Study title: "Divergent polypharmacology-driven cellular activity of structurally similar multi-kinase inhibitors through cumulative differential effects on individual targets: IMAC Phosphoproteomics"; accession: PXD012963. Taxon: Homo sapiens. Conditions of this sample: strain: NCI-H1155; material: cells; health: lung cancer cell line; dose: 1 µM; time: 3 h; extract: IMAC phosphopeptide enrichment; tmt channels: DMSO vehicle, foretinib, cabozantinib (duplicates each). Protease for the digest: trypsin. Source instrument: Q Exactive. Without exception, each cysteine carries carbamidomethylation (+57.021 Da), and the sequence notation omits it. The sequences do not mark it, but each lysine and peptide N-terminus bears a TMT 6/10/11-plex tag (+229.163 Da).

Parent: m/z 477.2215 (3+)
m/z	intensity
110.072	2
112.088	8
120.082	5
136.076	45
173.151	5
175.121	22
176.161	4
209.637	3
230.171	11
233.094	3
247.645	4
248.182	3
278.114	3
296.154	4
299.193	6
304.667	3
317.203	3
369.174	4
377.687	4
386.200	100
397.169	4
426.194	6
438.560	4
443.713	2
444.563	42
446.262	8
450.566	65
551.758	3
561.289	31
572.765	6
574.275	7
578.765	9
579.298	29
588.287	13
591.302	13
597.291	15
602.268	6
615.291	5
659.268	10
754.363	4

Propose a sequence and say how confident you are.
S(+79.97)FDYNYRR
Confidence: 99%

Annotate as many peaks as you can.
imm. R-NH3 112.088, imm. F 120.082, imm. Y 136.076, y1 175.121, intact tag 230.171, y3²⁺ 247.645, internal-YN 278.114, y4-NH3²⁺ 296.154, y4²⁺ 304.667, a1 369.174, y5-NH3²⁺ 377.687, y5²⁺ 386.200, b1 397.169, y6²⁺ 443.713, parent-H3PO4³⁺ 444.563, b2-H3PO4 446.262, b3-H3PO4 561.289, y4-NH3 591.302, b3 659.268, y5-NH3 754.363

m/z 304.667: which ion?
m/z 304.667 is labelled y4²⁺, which refers to the last 4 residues (NYRR), charge 2+.

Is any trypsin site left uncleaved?
Total missed: 1 (after R7).

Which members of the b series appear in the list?
b1 and b3.